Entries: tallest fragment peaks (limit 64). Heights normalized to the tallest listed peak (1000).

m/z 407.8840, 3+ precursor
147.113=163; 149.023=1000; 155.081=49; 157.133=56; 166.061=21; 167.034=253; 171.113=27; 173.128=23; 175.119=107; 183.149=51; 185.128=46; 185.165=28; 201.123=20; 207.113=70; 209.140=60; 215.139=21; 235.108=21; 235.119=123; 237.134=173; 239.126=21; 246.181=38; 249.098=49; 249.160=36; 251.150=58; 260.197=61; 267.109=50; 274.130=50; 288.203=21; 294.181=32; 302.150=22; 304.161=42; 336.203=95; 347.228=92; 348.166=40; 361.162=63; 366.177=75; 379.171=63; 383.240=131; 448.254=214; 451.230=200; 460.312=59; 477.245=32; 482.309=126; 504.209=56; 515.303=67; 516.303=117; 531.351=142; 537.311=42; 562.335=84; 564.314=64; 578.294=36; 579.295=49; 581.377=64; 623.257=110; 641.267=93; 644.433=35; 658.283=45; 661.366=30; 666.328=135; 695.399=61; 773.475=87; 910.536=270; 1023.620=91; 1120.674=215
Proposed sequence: HPGSFDVVHVK - confident, 99%
Formula: C56H84N16O15
Theoretical neutral mass: 1220.6302 Da
Error: -0.0 ppm
Backbone bonds with an ion: 7 of 10
Fragment matches:
mz,ion
147.11,y(1)
235.12,b(2)
246.18,y(2)
274.13,b(3)-H2O
361.16,b(4)-H2O
379.17,b(4)
383.24,y(3)
482.31,y(4)
581.38,y(5)
623.26,b(6)-H2O
641.27,b(6)

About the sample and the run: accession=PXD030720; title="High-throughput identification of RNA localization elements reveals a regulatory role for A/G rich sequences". Organism of origin: Mus musculus. Conditions of this sample: material: RNA pull-down eluate from differentiated neuronal cell lysate; extract: desthiobiotinylated RNA affinity purification. Proteolysis was carried out with trypsin. Mass spectrometer used: Q Exactive HF. Note that fragments of known charge are reported as if singly charged.